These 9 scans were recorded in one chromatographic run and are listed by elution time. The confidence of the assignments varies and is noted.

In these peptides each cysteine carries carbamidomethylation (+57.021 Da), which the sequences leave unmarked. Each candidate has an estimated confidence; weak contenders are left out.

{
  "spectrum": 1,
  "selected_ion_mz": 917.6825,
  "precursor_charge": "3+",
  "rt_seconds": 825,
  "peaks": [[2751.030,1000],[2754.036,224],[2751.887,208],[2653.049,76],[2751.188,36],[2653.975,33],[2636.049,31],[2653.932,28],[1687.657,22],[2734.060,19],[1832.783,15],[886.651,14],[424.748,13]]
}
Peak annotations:
| m/z | ion |
|---|---|
| 2751.030 | prec |
Top candidate: SDGACDS[+79.9663]PSSDKENSS[+79.9663]QIAQDHQK (confidence 10%); SDGACDS[+79.9663]PSSDKENS[+79.9663]SQIAQDHQK (confidence 5%); S[+79.9663]DGACDS[+79.9663]PSSDKENSSQIAQDHQK (confidence 5%); SDGACDS[+79.9663]PSS[+79.9663]DKENSSQIAQDHQK (confidence 5%)

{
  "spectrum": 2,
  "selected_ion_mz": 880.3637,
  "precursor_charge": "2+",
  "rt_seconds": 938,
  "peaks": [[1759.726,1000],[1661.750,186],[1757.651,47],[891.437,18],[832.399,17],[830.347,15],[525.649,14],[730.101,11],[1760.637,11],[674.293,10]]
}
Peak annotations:
| m/z | ion |
|---|---|
| 891.437 | y(8) |
| 674.293 | y(12)-H3PO4++ |
| 1759.726 | prec |
Top candidate: SQVS[+79.9663]EEEGKEVESDK (confidence 45%); S[+79.9663]QVSEEEGKEVESDK (confidence 10%)

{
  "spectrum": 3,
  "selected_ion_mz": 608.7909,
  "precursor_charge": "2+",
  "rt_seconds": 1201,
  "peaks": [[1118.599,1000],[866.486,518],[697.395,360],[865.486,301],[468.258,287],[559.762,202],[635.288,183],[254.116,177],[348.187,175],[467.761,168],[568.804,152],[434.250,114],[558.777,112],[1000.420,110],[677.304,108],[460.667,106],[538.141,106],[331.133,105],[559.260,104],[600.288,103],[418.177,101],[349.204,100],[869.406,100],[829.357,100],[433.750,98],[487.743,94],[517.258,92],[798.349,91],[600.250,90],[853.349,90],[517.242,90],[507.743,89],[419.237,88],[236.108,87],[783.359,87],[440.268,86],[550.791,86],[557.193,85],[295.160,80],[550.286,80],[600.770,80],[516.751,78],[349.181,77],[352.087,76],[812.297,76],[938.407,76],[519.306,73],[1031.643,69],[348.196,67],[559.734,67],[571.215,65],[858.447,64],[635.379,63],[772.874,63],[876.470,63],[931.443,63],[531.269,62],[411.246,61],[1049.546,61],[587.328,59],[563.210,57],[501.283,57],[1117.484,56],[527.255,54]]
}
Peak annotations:
| m/z | ion |
|---|---|
| 348.187 | y(3) +SNK |
| 697.395 | y(6) +HIV |
| 349.204 | y(6)++ |
| 865.486 | y(8) +PA |
| 516.751 | y(9)++ +S[+79.9663] |
| 352.087 | b(3) +SPS[+79.9663] |
| 869.406 | b(8) |
| 467.761 | y(9)-H3PO4++ |
| 507.743 | y(9)-H2O++ |
| 254.116 | b(3)-H3PO4 |
| 559.260 | b(6)-H3PO4 |
| 858.447 | b(9)-H3PO4 |
| 938.407 | b(9)-H2O |
| 600.288 | prec-NH3++ |
| 419.237 | internal PAHI |
Top candidate: SPS[+79.9663]PAHIVSNK (confidence 95%)
Modified residues: phosphorylation on S3
Error: +1.9 ppm

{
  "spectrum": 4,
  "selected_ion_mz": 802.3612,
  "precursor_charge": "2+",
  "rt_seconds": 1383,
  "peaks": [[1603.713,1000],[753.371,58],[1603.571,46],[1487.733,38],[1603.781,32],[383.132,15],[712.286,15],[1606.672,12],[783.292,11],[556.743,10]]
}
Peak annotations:
| m/z | ion |
|---|---|
| 383.132 | b(3) +KSS[+79.9663] |
| 712.286 | b(6) +TVE |
| 556.743 | b(10)++ |
| 753.371 | prec-H3PO4++ |
| 1603.713 | prec |
Top candidate: KSS[+79.9663]TVESEIASEEK (confidence 30%); KS[+79.9663]STVESEIASEEK (confidence 25%)

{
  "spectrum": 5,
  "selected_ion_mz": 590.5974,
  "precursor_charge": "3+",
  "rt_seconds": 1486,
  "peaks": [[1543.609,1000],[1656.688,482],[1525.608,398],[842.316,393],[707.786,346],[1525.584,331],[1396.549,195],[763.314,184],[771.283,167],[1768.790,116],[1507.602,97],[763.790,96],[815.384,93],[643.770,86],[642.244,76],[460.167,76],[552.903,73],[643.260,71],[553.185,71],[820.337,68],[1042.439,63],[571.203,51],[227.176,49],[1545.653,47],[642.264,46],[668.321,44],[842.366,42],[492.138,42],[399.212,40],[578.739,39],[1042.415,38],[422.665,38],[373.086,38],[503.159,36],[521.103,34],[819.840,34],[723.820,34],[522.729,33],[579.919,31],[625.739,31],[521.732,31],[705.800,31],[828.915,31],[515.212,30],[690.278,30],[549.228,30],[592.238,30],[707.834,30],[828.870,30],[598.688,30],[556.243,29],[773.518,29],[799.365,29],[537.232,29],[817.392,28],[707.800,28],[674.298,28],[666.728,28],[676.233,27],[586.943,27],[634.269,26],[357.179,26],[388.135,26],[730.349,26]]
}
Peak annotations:
| m/z | ion |
|---|---|
| 399.212 | y(3) +HSR |
| 642.244 | y(4) +Y[+79.9663] |
| 771.283 | y(5) +E |
| 842.316 | y(6) +A |
| 1042.439 | y(8) +SL |
| 521.732 | y(8)++ |
| 578.739 | y(9)++ +N |
| 643.260 | y(10)++ +E |
| 707.786 | y(11)++ +E |
| 1543.609 | y(12) +E |
| 1656.688 | y(13) +L |
| 552.903 | y(13)+++ |
| 227.176 | b(2) +IL |
| 815.384 | b(7) |
| 634.269 | y(10)-H2O++ |
| 1396.549 | y(11)-H2O |
| 1525.584 | y(12)-H2O |
| 763.314 | y(12)-H2O++ |
| 763.790 | y(12)-NH3++ |
| 819.840 | y(13)-H2O++ |
| 820.337 | y(13)-NH3++ |
| 388.135 | internal EEE |
| 460.167 | internal EENS |
Top candidate: ILEEENSLAEY[+79.9663]HSR (confidence 99%)
Modified residues: phosphorylation on Y11
Error: +2.0 ppm

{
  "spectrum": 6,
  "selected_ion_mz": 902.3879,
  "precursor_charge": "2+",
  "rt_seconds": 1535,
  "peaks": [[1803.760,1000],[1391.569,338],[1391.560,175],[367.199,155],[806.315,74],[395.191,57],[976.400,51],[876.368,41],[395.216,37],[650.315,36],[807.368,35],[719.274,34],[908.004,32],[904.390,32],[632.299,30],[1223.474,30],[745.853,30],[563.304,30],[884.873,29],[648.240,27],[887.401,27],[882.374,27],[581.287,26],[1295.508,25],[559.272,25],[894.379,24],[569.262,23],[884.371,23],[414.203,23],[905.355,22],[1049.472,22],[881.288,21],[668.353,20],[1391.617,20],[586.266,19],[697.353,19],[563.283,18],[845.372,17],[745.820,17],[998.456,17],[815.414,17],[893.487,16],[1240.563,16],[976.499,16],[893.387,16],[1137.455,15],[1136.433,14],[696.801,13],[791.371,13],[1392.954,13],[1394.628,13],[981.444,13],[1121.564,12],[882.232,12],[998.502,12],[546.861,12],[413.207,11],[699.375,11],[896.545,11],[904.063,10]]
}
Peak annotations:
| m/z | ion |
|---|---|
| 648.240 | y(4) |
| 719.274 | y(5) +A |
| 806.315 | y(6) +S |
| 976.400 | y(8) +AV |
| 1136.433 | y(9) +C |
| 1223.474 | y(10) +S |
| 1391.569 | y(12) +PA |
| 745.820 | y(13)++ +V |
| 413.207 | b(4) |
| 581.287 | b(6) +PA |
| 998.456 | b(10) |
| 395.191 | b(4)-H2O |
| 563.283 | b(6)-H2O |
| 650.315 | b(7)-H2O |
| 893.387 | prec-H2O++ |
| 1803.760 | prec |
| 586.266 | internal PASCAV |
Top candidate: EPSVPASCAVSATY[+79.9663]ER (confidence 98%)
Modified residues: phosphorylation on Y14
Error: +3.7 ppm

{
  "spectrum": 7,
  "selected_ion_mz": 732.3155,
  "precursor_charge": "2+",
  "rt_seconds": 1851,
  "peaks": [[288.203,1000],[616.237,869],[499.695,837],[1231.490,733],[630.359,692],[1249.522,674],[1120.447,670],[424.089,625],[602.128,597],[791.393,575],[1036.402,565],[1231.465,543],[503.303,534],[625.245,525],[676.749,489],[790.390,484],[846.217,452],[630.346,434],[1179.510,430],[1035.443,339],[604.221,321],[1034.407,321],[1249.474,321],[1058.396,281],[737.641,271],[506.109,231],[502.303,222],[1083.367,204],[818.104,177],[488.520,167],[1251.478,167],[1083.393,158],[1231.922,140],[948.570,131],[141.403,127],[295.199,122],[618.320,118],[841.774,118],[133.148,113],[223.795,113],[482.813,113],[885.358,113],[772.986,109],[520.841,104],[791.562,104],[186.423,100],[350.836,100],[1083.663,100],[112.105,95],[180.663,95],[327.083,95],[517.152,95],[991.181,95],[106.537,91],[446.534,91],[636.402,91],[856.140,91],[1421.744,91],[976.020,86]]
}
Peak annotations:
| m/z | ion |
|---|---|
| 288.203 | y(2) +LR |
| 502.303 | y(4) +DV |
| 630.359 | y(5) +Q |
| 790.390 | y(6) +C |
| 1120.447 | y(8) +SY[+79.9663] |
| 1249.474 | y(9) +E |
| 625.245 | y(9)++ |
| 1231.490 | y(9)-H2O |
| 616.237 | y(9)-H2O++ |
Top candidate: TIESY[+79.9663]CQDVLR (confidence 85%); TIES[+79.9663]YCQDVLR (confidence 15%)
Modified residues: phosphorylation on Y5
Error: +0.1 ppm

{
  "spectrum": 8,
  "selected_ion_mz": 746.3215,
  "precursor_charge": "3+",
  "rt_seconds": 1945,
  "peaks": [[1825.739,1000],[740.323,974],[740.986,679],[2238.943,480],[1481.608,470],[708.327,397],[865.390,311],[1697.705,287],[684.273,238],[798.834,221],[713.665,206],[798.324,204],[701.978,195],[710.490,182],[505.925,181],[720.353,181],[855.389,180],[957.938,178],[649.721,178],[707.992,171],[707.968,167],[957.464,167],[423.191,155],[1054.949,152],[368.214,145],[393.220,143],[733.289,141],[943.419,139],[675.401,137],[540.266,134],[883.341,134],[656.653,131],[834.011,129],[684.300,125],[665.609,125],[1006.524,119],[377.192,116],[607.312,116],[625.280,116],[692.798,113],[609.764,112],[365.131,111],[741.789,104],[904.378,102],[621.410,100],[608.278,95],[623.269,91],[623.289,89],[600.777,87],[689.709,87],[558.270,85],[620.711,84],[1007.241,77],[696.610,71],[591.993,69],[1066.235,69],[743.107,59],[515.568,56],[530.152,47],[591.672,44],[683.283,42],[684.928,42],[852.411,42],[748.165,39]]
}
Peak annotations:
| m/z | ion |
|---|---|
| 600.777 | y(10)++ |
| 684.273 | y(11)++ +S[+79.9663] |
| 741.789 | y(12)++ +D |
| 798.324 | y(13)++ +L |
| 1825.739 | y(15) +ET |
| 1054.949 | y(18)++ +PSV |
| 692.798 | y(12)-H3PO4++ |
| 904.378 | y(15)-H2O++ |
| 625.280 | b(6)-NH3 |
| 852.411 | b(8)-H2O |
| 713.665 | prec-H3PO4+++ |
| 740.323 | prec-H2O+++ |
Top candidate: QPSVETLDS[+79.9663]PTGSHVEWCK (confidence 80%); QPSVETLDSPTGS[+79.9663]HVEWCK (confidence 5%)

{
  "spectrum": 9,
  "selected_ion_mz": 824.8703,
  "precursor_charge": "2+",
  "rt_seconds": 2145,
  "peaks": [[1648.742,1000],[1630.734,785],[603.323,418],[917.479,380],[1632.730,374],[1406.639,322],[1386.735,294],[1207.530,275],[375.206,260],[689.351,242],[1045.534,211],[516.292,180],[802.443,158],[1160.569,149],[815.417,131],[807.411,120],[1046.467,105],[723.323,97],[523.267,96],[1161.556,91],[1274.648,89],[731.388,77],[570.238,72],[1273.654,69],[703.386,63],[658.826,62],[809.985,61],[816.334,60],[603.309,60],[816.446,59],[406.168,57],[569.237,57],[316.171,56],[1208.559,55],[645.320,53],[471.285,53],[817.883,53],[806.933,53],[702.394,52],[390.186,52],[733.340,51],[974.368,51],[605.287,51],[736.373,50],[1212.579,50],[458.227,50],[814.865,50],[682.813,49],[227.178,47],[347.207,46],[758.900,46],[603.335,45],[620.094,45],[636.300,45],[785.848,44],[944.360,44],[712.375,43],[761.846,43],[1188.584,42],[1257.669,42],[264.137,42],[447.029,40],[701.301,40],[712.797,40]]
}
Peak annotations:
| m/z | ion |
|---|---|
| 689.351 | y(6) |
| 802.443 | y(7) +I |
| 1406.639 | y(11) |
| 723.323 | y(12)-H2O++ |
| 1648.742 | prec |
Top candidate: QGGPTY[+79.9663]YIDTNALR (confidence 35%); QGGPT[+79.9663]YYIDTNALR (confidence 15%); QGGPTYY[+79.9663]IDTNALR (confidence 10%)

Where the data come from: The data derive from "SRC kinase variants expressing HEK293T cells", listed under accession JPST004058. Species: Homo sapiens. The sample: strain: HEK293T; material: cell lysate; extract: TiO2 phosphopeptide enrichment. Proteins were proteolysed with trypsin.